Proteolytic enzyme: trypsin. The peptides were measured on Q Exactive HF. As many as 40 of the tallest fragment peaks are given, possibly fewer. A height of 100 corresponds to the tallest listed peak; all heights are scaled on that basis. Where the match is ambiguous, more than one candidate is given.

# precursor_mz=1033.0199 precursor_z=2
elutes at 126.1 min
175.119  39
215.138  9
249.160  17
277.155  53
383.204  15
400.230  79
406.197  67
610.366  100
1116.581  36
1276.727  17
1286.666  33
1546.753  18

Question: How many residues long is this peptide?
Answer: Residues: 17.

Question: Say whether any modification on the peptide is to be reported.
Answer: No modification to report.

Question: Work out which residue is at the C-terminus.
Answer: Arginine (R)

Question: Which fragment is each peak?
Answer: y1 at 175.119 | y3 at 400.230 | y5 at 610.366 | y11 at 1286.666 | y13 at 1546.753 | b2 at 277.155 | b3 at 406.197 | y3-NH3 at 383.204 | a2 at 249.160

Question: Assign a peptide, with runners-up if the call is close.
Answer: IYELMEAVDDYIPIPQR 99%

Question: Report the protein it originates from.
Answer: Elongation factor Tu, chloroplastic (TUFB1, P46280), residues 269 to 285.

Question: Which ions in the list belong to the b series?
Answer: b2 and b3.

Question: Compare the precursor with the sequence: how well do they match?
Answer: Expected m/z 1033.0192; deviation +0.7 ppm.